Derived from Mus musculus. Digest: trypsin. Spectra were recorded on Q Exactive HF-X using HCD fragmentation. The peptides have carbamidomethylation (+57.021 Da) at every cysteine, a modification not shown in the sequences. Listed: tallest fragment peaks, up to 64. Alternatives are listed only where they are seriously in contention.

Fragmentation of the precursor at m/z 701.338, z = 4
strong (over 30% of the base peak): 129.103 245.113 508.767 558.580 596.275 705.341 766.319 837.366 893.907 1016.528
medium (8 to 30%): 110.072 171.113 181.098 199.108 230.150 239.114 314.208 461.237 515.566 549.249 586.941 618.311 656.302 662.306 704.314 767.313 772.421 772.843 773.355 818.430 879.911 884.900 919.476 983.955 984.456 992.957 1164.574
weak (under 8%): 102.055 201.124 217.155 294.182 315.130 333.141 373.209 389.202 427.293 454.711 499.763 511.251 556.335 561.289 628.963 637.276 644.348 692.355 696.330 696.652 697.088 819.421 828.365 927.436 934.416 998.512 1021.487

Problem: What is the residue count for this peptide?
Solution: It has 25 residues.

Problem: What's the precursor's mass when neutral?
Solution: 2801.323 Da, obtained as 4 × (m/z − 1.00728).

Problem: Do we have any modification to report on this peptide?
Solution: No, nothing to report.

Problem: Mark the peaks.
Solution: 245.113: y2 +PE | 373.209: y3 +K | 561.289: y5 +ST | 618.311: y6 +G | 705.341: y7 +S | 818.430: y8 +I | 919.476: y9 +T | 1016.528: y10 +P | 508.767: y10²⁺ | 637.276: b5 | 766.319: b6 +E | 934.416: b8 +PA | 596.275: b10²⁺ +KE | 704.314: b12²⁺ +TD | 772.843: b13²⁺ +H | 515.566: b13³⁺ | 837.366: b14²⁺ +E | 558.580: b14³⁺ | 893.907: b15²⁺ +I | 992.957: b17²⁺ +PT | 662.306: b17³⁺ | 998.512: y10-H2O | 499.763: y10-H2O²⁺ | 828.365: b14-H2O²⁺ | 884.900: b15-H2O²⁺ | 983.955: b17-H2O²⁺ | 171.113: int PT-CO | 181.098: int PT-H2O | 199.108: int PT | 201.124: int IS | 230.150: int TK | 333.141: int SGST | 102.055: imm E | 110.072: imm H | 984.456: b17-H2O²⁺ iso1

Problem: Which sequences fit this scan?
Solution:
- YRDMAEPAKETDHEIPTISGSTKPE - 99%

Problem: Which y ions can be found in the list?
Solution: y2, y3, y5, y6, y7, y8, y9 and y10.

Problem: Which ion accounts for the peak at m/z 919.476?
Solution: The ion y9 gives the peak at m/z 919.476; it corresponds to the last 9 residues (TISGSTKPE), charge 1+.

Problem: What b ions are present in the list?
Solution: b5, b6, b8, b10, b12, b13, b14, b15 and b17.

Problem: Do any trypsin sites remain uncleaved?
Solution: 2, after R2 and K9.